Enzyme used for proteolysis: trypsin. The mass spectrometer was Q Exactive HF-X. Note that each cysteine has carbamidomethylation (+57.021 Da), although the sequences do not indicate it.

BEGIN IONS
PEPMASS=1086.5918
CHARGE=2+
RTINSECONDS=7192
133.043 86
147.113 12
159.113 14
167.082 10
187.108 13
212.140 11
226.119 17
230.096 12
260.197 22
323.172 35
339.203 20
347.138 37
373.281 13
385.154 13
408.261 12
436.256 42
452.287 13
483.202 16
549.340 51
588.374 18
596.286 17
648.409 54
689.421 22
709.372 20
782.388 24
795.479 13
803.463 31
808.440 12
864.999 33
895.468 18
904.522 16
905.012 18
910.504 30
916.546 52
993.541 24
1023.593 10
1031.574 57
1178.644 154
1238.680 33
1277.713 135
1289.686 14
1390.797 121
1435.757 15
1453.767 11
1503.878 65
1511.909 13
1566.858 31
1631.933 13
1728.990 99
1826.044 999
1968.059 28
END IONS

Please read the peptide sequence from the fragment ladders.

The neutral mass calculated from the precursor m/z 1086.5918 and charge 2+ is 2171.169 Da.

y series | from C-terminus | start H2O + H+ (19.018):
y1 147.113: +128.095 = K
y2 260.197: +113.084 = L/I
y3 373.281: +113.084 = L/I
y5 588.374: +215.093 = tentatively N + T, or Q + S, order unknown
y6 689.421: +101.047 = T
y7 803.463: +114.042 = N
y8 916.546: +113.083 = L/I
y9 1031.574: +115.028 = D
y10 1178.644: +147.070 = F
y11 1277.713: +99.069 = V
y12 1390.797: +113.084 = L/I
y13 1503.878: +113.081 = L/I
y14 1631.933: +128.055 = Q
y15 1728.990: +97.057 = P
y16 1826.044: +97.054 = P
What is left from the last y ion to MH+: 346.13 = an unread stretch

Beginning at a proton (1.007), read the b ions from the N-terminus:
b2 187.108: +186.101 = tentatively S + V, order unknown
b3 347.138: +160.030 = C(+57.02)
b ion 782.388: +435.250 = an unread stretch
b ion 895.468: +113.080 = L/I

Sequence with mass gaps: [gap 186.101]CPPQLLVFDLNT[gap 215.093]LLK. L = Leu or Ile.

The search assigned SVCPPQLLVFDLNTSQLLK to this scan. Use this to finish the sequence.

- SV: calculated 186.100, observed 186.101
- SQ: calculated 215.091, observed 215.093
Total: 2171.166 Da calculated, 2171.169 Da from the precursor.

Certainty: secure, 99%
Assigned peaks:
133.04	Imm-C(cam)
147.11	y1
159.11	a2
187.11	b2
226.12	internal PQ
260.20	y2
323.17	internal PPQ
339.20	internal PQL
347.14	b3
373.28	y3
436.26	internal PPQL
452.29	internal PQLL
483.20	internal CPPQ
549.34	internal PPQLL
588.37	y5
648.41	internal PPQLLV
689.42	y6
782.39	b7
803.46	y7
865.00	y15++
895.47	b8
904.52	y16-H2O++
905.01	y16-NH3++
916.55	y8
993.54	y17++
1031.57	y9
1178.64	y10
1277.71	y11
1390.80	y12
1503.88	y13
1631.93	y14
1728.99	y15
1826.04	y16
1968.06	y17-H2O